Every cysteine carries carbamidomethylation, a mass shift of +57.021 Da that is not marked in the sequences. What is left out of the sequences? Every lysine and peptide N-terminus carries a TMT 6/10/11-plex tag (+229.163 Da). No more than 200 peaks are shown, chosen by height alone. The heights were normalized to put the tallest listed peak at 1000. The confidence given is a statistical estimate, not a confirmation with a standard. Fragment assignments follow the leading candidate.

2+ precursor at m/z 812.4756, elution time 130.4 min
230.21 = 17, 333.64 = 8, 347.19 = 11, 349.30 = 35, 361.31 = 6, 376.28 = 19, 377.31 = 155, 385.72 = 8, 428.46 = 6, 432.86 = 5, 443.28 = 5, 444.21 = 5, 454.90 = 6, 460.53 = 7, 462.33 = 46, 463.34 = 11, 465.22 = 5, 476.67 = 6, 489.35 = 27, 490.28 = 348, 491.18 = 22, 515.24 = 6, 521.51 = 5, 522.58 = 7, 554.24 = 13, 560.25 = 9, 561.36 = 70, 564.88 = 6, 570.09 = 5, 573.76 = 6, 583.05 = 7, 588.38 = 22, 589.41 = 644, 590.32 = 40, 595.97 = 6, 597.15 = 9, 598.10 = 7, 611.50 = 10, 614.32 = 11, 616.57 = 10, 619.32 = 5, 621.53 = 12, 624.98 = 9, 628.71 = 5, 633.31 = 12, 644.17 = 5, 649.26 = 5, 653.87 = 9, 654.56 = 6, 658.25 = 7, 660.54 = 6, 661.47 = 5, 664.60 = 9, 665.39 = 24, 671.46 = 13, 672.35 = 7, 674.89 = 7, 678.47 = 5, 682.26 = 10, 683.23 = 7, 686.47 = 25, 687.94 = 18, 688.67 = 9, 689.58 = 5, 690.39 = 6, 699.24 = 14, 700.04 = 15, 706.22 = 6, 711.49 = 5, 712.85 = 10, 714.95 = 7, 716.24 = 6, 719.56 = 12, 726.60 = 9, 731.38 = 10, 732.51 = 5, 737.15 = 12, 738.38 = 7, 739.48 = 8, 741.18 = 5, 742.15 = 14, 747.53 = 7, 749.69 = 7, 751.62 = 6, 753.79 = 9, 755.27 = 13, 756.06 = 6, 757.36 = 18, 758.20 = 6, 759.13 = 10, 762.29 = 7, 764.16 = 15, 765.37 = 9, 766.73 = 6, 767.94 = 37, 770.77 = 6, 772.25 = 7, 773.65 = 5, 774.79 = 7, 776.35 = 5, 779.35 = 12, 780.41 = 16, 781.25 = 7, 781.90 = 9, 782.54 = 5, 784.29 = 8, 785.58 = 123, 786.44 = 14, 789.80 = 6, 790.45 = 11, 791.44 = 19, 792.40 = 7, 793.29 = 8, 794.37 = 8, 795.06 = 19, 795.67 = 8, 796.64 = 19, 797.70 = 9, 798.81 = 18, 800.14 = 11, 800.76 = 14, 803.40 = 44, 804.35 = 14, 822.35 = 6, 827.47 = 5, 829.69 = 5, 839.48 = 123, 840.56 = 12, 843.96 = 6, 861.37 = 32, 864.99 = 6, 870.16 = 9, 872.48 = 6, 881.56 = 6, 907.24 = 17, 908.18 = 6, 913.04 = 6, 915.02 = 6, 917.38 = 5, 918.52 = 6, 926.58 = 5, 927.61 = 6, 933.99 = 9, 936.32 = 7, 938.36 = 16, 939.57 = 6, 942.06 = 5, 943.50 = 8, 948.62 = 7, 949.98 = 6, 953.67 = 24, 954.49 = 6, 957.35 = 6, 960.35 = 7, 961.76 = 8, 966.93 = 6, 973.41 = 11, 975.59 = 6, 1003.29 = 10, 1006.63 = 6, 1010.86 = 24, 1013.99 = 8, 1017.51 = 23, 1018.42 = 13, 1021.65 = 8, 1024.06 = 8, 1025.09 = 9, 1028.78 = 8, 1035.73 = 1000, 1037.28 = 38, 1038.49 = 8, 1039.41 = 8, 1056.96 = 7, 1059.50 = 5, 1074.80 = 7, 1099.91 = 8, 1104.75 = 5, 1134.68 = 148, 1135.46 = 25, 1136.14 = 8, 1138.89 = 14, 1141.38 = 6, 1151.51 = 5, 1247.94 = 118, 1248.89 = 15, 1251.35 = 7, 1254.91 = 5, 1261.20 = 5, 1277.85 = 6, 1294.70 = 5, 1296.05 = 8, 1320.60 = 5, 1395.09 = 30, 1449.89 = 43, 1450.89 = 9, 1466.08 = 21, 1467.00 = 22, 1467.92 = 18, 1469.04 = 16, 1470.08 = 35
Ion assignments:
- a1, 349.30
- b1, 377.31
- a2, 462.33
- b2, 490.28
- b2 isotope, 491.18
- a3, 561.36
- b3, 589.41
- b3 isotope, 590.32
- b4, 686.47
- b5, 785.58
- b5 isotope, 786.44
- prec-H2O++, 803.40
- y9, 839.48
- y9 isotope, 840.56
- b7, 953.67
- b7 isotope, 954.49
- b8, 1010.86
- y11-H2O, 1017.51
- y11-H2O isotope, 1018.42
- y11, 1035.73
- y12, 1134.68
- y13, 1247.94
- y13 isotope, 1248.89
- b13, 1449.89
- b13 isotope, 1450.89
ID: FLVPVPAGPGLGDR - 99%
Modifications: only the fixed ones
Molecular formula: C73[13C]4H123N18[15N]O19
Theoretical neutral mass: 1622.9347 Da
Error: +1.2 ppm
Explained intensity: 65%
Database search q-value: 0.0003
Taxon: Paratrimastix pyriformis
Measured neutral mass: 1622.937 Da

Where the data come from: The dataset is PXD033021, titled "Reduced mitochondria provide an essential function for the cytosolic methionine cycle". The sample under study is from Paratrimastix pyriformis. Sample details: material: cells; tmt channels: differential centrifugation subcellular fractions (LOPIT). Proteolytic enzyme: trypsin. These are CID spectra acquired on Orbitrap Fusion. Fragment m/z values are accurate only to about 0.5.